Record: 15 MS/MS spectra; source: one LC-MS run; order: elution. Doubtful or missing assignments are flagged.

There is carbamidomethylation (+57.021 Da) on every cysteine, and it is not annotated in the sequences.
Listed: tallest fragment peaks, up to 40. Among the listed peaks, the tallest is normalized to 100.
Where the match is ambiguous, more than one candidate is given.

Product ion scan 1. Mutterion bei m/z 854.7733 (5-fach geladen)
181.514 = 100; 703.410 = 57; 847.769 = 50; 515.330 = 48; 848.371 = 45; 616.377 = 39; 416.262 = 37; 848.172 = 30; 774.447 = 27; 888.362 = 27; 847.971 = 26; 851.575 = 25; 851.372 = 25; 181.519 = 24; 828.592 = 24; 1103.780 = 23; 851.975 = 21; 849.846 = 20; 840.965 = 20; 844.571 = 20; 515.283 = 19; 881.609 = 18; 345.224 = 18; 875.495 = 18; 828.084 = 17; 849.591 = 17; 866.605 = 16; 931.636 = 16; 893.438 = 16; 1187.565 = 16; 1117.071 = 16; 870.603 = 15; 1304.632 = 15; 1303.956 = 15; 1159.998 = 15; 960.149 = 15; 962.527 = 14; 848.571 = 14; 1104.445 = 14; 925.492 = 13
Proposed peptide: KVTADPM[Oxidation]DEDMPSPPARHEPM[Oxidation]DHDMSDNESTASTVAVAR - 10%; else KVTADPM[Oxidation]DEDM[Oxidation]PSPPARHEPMDHDMSDNESTASTVAVAR - 10%; else KVTADPMDEDM[Oxidation]PSPPARHEPM[Oxidation]DHDMSDNESTASTVAVAR - 10%; else KVTADPM[Oxidation]DEDMPSPPARHEPMDHDM[Oxidation]SDNESTASTVAVAR - 10%; else another sequence or form - 60%
Ions assigned, assuming the first:
345.224	y3
416.262	y4
515.283	b5
515.330	y5
616.377	y6
703.410	y7
774.447	y8
851.372	prec-NH3^5
851.575	prec-NH3^5+i
875.495	y9
962.527	y10

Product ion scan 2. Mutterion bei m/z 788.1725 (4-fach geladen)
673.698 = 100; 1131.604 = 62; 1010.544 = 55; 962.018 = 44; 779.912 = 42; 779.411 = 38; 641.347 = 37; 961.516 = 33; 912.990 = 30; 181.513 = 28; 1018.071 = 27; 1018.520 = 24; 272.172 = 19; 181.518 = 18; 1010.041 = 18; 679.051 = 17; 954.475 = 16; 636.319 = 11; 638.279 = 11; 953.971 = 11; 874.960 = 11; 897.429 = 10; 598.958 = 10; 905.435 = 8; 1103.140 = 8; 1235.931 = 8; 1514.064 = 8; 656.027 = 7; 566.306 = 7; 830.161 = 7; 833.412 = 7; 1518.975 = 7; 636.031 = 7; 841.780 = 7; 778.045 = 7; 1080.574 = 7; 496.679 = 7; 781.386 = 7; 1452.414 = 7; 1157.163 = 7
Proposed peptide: EELEHPLGLIPPPAVPSPQRPAPPASAEPR - 90%
Mass error: -1.9 ppm; Organism: Chlamydomonas reinhardtii
Ions assigned:
272.172	y2
566.306	b10^2
638.279	b5
641.347	y19^3
673.698	y20^3
779.411	y15^2
779.912	y15^2+i
905.435	b8
912.990	y18^2
961.516	y19^2
962.018	y19^2+i
1010.041	y20^2
1018.520	b9
1131.604	b10

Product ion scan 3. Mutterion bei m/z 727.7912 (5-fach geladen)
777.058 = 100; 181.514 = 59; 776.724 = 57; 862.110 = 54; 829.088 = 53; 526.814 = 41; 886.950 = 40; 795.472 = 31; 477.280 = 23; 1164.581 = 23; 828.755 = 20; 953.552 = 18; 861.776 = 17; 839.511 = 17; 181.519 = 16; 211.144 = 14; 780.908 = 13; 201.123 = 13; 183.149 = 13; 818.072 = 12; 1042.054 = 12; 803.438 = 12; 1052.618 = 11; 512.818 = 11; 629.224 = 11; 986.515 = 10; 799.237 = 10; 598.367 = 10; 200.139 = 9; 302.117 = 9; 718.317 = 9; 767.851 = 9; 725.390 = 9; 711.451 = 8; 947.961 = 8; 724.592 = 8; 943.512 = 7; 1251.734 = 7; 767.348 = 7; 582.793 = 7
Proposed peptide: RLAIGSLQNVVGVPACDVAAHEAAFHGVPLLPEAR - 60%; else another sequence or form - 40%
Ions assigned:
477.280	b9^2
526.814	b10^2
598.367	b6
711.451	b7
776.724	y22^3
777.058	y22^3+i
795.472	y7
828.755	y24^3
829.088	y24^3+i
839.511	b8
861.776	y25^3
953.552	b9
1052.618	b10
1164.581	y22^2

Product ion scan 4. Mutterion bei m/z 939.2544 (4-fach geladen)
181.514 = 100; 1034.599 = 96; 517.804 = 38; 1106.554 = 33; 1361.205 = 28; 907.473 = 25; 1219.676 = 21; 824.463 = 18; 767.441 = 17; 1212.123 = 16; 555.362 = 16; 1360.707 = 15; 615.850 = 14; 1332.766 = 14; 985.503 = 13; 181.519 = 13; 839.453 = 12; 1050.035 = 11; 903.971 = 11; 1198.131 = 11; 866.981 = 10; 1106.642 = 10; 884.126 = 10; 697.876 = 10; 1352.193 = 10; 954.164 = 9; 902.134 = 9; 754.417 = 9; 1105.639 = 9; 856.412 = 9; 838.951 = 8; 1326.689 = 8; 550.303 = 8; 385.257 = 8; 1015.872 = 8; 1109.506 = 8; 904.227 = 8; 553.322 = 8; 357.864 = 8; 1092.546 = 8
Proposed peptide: LHNRPTISPTILM[Oxidation]ANMYQNPLLNAPLGPDGLPIR - 50%; else LHNRPTISPTILMANM[Oxidation]YQNPLLNAPLGPDGLPIR - 35%
Organism: Chlamydomonas reinhardtii
Ions assigned, assuming the first:
385.257	y3
517.804	y10^2
550.303	b10-H2O^2
553.322	y11^2
555.362	y5
615.850	b11^2
767.441	y7
824.463	y8
903.971	b16^2
907.473	b24^3
985.503	b17^2
1034.599	y10
1105.639	y11
1106.554	b19^2
1106.642	y11+i
1219.676	y12
1332.766	y13
1352.193	b24-NH3^2
1360.707	b24^2
1361.205	y25-NH3^2

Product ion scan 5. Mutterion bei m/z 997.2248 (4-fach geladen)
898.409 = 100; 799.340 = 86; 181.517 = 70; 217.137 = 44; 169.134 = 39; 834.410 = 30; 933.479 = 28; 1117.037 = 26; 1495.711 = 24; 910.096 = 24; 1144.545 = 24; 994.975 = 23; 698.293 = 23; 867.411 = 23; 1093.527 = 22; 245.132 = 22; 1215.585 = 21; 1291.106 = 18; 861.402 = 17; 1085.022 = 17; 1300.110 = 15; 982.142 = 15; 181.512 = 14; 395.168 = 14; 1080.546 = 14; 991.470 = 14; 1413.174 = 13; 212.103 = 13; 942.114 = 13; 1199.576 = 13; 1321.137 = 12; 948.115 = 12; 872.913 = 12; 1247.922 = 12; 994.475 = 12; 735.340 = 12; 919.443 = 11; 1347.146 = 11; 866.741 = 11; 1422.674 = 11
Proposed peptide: LMPEGENMPLKFSQTFHLMPTPNNSFVVTNDM[Oxidation]FR - 90%
Mass error: +0.7 ppm; Organism: Chlamydomonas reinhardtii
Ions assigned:
212.103	internal-PN
217.137	a2
245.132	b2
698.293	y5
735.340	y6-CH4SO
799.340	y6
834.410	y7-CH4SO
898.409	y7
933.479	y8-CH4SO
948.115	b25^3
991.470	y17-NH3^2
994.475	b17^2
994.975	b17^2+i
1080.546	y9-CH4SO
1144.545	y9
1215.585	b21^2
1247.922	y32^3
1291.106	y22-H2O^2
1300.110	y22^2
1321.137	b23^2

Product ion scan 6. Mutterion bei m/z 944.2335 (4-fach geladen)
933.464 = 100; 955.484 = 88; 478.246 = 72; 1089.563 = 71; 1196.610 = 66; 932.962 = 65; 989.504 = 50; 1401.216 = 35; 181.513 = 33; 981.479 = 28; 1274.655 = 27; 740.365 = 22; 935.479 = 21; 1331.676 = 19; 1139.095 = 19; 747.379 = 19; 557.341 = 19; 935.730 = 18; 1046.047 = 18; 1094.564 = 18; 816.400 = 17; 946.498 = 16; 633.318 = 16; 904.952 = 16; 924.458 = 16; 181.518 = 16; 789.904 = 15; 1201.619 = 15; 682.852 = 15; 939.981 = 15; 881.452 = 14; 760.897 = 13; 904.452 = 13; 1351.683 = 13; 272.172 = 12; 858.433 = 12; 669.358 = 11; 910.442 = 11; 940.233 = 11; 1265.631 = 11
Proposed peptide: GRDTLGFSFLNGVDVSLLGTEGHTVFVPGEDTALPR - 90%
Mass error: -0.3 ppm; Organism: Chlamydomonas reinhardtii
Ions assigned:
272.172	y2
478.246	y9^2
557.341	y5
633.318	b12^2
682.852	b13^2
740.365	b14^2
747.379	b7
760.897	y14-H2O^2
789.904	b15^2
816.400	b8-H2O
858.433	y8
881.452	b17-NH3^2
904.452	y17-H2O^2
904.952	y17-NH3^2
932.962	y18-H2O^2
933.464	y18-NH3^2
939.981	prec-NH3^4
940.233	prec-NH3^4+i
946.498	b18^2
955.484	y9
981.479	b9
989.504	y19-H2O^2
1046.047	y20-H2O^2
1089.563	y21-H2O^2
1094.564	b10
1139.095	y22-H2O^2
1196.610	y23-H2O^2
1201.619	y11
1265.631	b12
1274.655	y25-H2O^2
1331.676	y26-H2O^2
1351.683	b26-H2O^2
1401.216	b27-H2O^2

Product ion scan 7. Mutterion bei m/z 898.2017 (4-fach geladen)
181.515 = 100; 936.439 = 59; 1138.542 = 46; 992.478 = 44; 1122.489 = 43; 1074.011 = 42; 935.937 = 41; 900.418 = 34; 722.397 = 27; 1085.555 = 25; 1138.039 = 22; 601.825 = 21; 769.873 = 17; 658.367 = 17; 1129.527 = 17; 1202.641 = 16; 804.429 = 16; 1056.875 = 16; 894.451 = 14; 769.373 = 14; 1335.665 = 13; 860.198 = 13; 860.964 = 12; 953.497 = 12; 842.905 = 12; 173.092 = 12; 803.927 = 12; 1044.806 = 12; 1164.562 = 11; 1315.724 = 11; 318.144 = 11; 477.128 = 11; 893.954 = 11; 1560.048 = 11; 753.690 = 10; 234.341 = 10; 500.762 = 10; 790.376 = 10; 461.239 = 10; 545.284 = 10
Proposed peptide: ATYSGELKAPALLQYLADFSSIKPATDDASSGSSK - 90%
Mass error: -1.6 ppm; Organism: Chlamydomonas reinhardtii
Ions assigned:
173.092	b2
318.144	b3-H2O
461.239	b9^2
500.762	b10-H2O^2
545.284	b11^2
601.825	b12^2
658.367	b13^2
722.397	b14^2
769.373	y16^2
769.873	y16^2+i
803.927	b15^2
804.429	b15^2+i
842.905	y17^2
893.954	prec-NH3^4
900.418	y18^2
935.937	y19^2
936.439	y19^2+i
953.497	b18^2
992.478	y20^2
1074.011	y21^2
1085.555	y32^3
1122.489	y12
1129.527	y22-NH3^2
1138.039	y22^2
1138.542	y22^2+i
1202.641	b12
1315.724	b13

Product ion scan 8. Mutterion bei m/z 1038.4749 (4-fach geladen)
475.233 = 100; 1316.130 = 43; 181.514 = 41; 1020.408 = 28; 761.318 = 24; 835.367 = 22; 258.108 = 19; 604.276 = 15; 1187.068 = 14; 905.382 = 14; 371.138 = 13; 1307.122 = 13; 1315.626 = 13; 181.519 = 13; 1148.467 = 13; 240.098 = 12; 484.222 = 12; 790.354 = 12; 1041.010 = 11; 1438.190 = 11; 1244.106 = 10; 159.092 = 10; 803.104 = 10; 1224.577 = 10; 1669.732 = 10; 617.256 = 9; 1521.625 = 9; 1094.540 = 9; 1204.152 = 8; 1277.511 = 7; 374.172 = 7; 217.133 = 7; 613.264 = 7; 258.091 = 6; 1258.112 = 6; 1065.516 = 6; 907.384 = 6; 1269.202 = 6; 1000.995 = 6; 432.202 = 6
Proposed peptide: EQMLELYNEFCKKYPVISIEDPFEQDDWEPCAK - 90%
Mass error: +0.5 ppm
Ions assigned:
159.092	imm(W)
240.098	b2-H2O
258.091	internal-PC
258.108	b2
371.138	b3-H2O
374.172	internal-MLE
475.233	y4
484.222	b4-H2O
604.276	y5
613.264	b5-H2O
617.256	internal-PFEQD
761.318	y12^2
790.354	y6
905.382	y7
1020.408	y8
1148.467	y9
1258.112	b20^2
1277.511	y10
1307.122	b21-NH3^2
1315.626	b21^2
1521.625	y12

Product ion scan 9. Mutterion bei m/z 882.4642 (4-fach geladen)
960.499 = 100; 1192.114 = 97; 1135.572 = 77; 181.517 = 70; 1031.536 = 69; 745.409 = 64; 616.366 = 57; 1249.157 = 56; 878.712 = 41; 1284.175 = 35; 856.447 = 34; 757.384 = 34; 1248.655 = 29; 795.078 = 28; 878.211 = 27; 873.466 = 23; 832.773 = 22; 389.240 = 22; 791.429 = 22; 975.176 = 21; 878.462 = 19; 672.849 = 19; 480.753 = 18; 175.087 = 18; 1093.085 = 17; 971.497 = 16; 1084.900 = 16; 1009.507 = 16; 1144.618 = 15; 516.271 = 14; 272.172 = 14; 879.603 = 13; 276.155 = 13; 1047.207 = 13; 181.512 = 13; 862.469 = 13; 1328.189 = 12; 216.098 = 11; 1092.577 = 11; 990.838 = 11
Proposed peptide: MKKELGDLEAEVFVLAHTEELLASQEGGLLEK - 90%
Mass error: +0.0 ppm; Organism: Chlamydomonas reinhardtii
Ions assigned:
216.098	internal-SQ
276.155	y2
389.240	y3
480.753	y9^2
516.271	y10^2
616.366	y6
745.409	y7
757.384	b20^3
795.078	b21^3
832.773	b22^3
856.447	b23^3
873.466	y8
878.211	prec-NH3^4
878.462	prec-NH3^4+i
878.712	prec-NH3^4+2i
960.499	y9
1031.536	y10
1047.207	y29^3
1092.577	y20^2
1093.085	y20^2+i
1135.572	b20^2
1144.618	y11
1192.114	b21^2
1248.655	b22^2
1249.157	b22^2+i
1284.175	b23^2

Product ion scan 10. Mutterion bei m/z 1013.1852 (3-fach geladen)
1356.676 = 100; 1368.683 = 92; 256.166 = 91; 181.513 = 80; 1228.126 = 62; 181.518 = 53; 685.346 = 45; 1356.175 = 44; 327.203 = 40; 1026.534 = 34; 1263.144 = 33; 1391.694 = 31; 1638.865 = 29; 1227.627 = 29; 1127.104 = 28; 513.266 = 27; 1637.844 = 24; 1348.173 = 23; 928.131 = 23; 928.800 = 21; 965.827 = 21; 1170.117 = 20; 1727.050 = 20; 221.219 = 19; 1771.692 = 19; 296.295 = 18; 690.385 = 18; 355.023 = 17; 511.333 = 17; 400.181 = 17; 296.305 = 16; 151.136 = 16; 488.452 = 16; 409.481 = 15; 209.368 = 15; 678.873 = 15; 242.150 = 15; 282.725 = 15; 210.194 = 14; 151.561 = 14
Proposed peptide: AALAGEADSSLSEVVGLVPSHLEDMGLLEK - 90%
Mass error: +0.4 ppm; Organism: Chlamydomonas reinhardtii
Ions assigned:
242.150	internal-LAG
256.166	b3
327.203	b4
513.266	b6
690.385	y6
928.131	y27^3
965.827	y28^3
1026.534	y19^2
1170.117	y22^2
1227.627	y23^2
1228.126	y23^2+i
1263.144	y24^2
1356.175	y26^2
1356.676	y26^2+i
1368.683	y12
1391.694	y27^2
1637.844	y15

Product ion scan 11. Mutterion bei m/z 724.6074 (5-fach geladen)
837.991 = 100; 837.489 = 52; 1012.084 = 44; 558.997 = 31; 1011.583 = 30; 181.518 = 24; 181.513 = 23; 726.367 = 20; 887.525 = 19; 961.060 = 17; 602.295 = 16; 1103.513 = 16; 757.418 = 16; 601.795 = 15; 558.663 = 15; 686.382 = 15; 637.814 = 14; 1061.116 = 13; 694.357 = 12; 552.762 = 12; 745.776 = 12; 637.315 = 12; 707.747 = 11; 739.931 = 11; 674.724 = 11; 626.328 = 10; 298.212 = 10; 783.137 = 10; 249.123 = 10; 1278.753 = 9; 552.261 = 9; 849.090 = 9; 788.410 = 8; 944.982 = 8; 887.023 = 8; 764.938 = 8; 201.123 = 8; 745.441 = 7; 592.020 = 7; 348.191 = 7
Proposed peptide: SRLDTLAGCEVALLVTFVPVGAAPFKAHPLELVK - 60%; else another sequence or form - 40%
Ions assigned:
298.212	internal-ALL
348.191	internal-VTF
552.261	b10^2
552.762	b10^2+i
558.663	y16^3
601.795	b11^2
602.295	b11^2+i
637.315	b12^2
637.814	b12^2+i
686.382	b6
757.418	b7
837.489	y16^2
837.991	y16^2+i
887.023	y17^2
1103.513	b10
1278.753	y11

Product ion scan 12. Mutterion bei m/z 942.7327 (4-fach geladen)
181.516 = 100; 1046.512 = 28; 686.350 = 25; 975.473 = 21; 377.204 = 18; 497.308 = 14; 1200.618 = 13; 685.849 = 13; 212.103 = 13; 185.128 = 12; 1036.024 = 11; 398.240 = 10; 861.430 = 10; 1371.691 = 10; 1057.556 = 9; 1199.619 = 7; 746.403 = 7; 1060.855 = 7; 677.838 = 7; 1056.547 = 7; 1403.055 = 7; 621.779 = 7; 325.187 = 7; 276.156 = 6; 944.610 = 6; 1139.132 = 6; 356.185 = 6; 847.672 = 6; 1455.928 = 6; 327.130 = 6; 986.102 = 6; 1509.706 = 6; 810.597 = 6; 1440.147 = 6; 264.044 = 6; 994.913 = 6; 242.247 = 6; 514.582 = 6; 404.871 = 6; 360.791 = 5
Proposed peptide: ALVNVGAMLCDVVWGRVETIVDPNLANDQAAVTEK - 90%
Mass error: -0.1 ppm; Organism: Chlamydomonas reinhardtii
Ions assigned:
185.128	b2
276.156	y2
325.187	internal-PNL
327.130	internal-DPN
377.204	y3
398.240	b4
497.308	b5
685.849	y13^2
746.403	y7
861.430	y8
975.473	y9
1036.024	b19^2
1046.512	y10
1199.619	b22^2

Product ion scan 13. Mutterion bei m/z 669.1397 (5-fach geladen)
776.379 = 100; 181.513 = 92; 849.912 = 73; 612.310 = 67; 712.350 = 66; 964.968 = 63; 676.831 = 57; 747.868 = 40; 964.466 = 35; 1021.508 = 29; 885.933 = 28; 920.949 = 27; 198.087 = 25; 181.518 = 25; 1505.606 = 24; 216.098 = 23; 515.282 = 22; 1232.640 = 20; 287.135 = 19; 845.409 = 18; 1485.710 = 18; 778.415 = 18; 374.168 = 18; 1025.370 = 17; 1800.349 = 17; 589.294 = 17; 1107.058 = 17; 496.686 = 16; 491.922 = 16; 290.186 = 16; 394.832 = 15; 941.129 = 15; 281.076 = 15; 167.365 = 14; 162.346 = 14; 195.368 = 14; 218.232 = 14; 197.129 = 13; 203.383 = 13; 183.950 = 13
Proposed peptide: GSAASAAVSNSLLTALSAAFGAAEGALHQQVEEGR - 90%
Mass error: -0.8 ppm; Organism: Chlamydomonas reinhardtii
Ions assigned:
198.087	b3-H2O
216.098	b3
287.135	b4
374.168	b5
589.294	y5
612.310	y11^2
676.831	y12^2
712.350	y13^2
747.868	y14^2
776.379	y15^2
845.409	y7
849.912	y16^2
920.949	y18^2
964.466	y19^2
964.968	y19^2+i
1107.058	y22^2

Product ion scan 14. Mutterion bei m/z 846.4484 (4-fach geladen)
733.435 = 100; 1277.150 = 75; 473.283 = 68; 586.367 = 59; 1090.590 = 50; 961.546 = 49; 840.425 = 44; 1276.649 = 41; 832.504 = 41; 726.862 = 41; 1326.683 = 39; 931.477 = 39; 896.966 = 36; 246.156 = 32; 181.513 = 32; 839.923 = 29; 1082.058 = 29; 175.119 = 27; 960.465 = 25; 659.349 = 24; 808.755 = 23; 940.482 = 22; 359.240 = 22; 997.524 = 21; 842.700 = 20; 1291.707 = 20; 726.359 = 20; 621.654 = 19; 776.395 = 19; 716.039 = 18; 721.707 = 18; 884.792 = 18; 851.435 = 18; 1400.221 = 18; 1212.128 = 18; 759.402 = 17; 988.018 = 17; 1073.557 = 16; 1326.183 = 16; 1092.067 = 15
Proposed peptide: ELEAHRDTLGITDVQLSLTSLEEVFLNIAR - 90%
Mass error: -4.0 ppm; Organism: Chlamydomonas reinhardtii
Ions assigned:
175.119	y1
246.156	y2
359.240	y3
473.283	y4
586.367	y5
726.359	b13^2
733.435	y6
832.504	y7
839.923	b15^2
840.425	b15^2+i
961.546	y8
988.018	b18-NH3^2
1073.557	y9-NH3
1082.058	b20-NH3^2
1090.590	y9

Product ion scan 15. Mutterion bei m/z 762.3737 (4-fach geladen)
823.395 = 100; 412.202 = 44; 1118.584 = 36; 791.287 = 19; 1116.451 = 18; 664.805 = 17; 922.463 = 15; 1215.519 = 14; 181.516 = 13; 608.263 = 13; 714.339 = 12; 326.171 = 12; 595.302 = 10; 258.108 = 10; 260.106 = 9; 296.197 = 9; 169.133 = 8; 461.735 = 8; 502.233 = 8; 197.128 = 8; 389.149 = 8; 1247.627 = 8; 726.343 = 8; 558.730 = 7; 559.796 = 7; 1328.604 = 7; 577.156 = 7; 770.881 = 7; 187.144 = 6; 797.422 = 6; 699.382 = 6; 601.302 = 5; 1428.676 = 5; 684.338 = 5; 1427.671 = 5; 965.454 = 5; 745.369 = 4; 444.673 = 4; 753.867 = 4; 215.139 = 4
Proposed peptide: TLCEDGDPLDVLVLMQEPVVPMCFLR - 99%
Mass error: -0.9 ppm; Organism: Chlamydomonas reinhardtii
Ions assigned:
187.144	a2
197.128	b2-H2O
215.139	b2
258.108	internal-QE
260.106	internal-MQ
296.197	internal-PVV
326.171	internal-DPL
389.149	internal-MQE
412.202	y6^2
461.735	y7^2
502.233	internal-LMQE
559.796	y9^2
595.302	y4
726.343	y5
753.867	y12^2
791.287	b7
823.395	y6
922.463	y7
1116.451	b10
1118.584	y9
1215.519	b11
1247.627	y10
1328.604	b12
1427.671	b13
1428.676	b13+i

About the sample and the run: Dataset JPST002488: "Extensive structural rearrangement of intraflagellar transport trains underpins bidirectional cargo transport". In terms of species, the sample is from Chlamydomonas reinhardtii. Sample details: strain: CC-4422 (dhc1b-3, mt+); genotype: dhc1b-3 temperature-sensitive dynein-2 heavy chain mutant; material: cilia; treatment: 34 °C for 10 hours, in situ DSSO cross-linking; medium: Tris-acetate-phosphate (TAP); extract: DSSO cross-linked peptides, size exclusion chromatography fraction; fraction: SEC B2. The peptides result from digestion with trypsin. Mass spectrometer used: Orbitrap Eclipse.